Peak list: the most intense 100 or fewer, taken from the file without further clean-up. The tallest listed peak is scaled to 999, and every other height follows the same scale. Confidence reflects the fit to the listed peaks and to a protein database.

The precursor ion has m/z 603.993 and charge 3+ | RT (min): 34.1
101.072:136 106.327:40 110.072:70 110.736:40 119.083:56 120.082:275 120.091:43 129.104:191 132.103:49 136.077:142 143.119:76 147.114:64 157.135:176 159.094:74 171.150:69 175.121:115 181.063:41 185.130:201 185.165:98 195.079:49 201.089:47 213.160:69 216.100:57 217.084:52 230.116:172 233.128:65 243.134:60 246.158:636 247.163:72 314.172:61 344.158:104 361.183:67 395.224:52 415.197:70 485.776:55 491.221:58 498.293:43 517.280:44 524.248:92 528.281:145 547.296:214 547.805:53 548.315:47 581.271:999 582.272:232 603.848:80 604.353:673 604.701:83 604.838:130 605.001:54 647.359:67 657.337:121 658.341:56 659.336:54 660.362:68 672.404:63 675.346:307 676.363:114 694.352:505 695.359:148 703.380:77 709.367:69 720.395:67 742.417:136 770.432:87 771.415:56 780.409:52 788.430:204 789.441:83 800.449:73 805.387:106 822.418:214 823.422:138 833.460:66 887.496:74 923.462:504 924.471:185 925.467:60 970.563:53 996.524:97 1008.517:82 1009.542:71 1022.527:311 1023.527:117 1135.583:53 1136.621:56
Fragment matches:
- 175.121: y1
- 246.158: y2
- 361.183: y3
- 524.248: y4
- 581.271: y5
- 694.352: y6
- 822.418: y7
- 923.462: y8
- 1022.527: y9
- 185.130: b2
- 528.281: b6
- 675.346: b7
- 788.430: b8
- 887.496: b9
- 344.158: y3-NH3
- 805.387: y7-NH3
- 657.337: b7-H2O
- 770.432: b8-H2O
- 771.415: b8-NH3
- 157.135: a2
- 185.165: int. IV-CO
- 213.160: int. IV
- 216.100: int. ASG
- 230.116: int. TQ
- 101.072: imm Q
- 120.082: imm F
- 136.077: imm Y
- 247.163: y2 isotope
- 582.272: y5 isotope
- 658.341: b7-H2O isotope
- 695.359: y6 isotope
- 823.422: y7 isotope
- 924.471: y8 isotope
- 925.467: y8 2nd isotope
- 1023.527: y9 isotope
Candidate: IASGAQFIVTQLGYDAR
How sure: 99%
Calculated monoisotopic mass: 1808.9421 Da | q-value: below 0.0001 | Protein: Methylenetetrahydrofolate reductase (DEACI_0514, A0A8S0X389) | Protein positions: 189-205 | Protein's organism: Acididesulfobacillus acetoxydans | Observed mass: 1808.957 Da | Order taken from the database: I1-A2, S3-Q6

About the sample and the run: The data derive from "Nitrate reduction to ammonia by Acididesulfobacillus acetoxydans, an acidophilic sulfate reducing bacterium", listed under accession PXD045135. organism=Acididesulfobacillus acetoxydans. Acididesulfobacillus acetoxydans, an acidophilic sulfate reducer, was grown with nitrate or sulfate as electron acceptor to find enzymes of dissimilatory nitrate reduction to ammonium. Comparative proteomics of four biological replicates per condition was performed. Conditions of this sample: strain: DSM 29876; material: cells; medium: anoxic basal medium with glycerol and yeast extract; time: mid-exponential phase; treatment: nitrate as electron acceptor (20 mM nitrate). Digestion: trypsin. Precursors were fragmented using HCD; instrument: Orbitrap Exploris 480.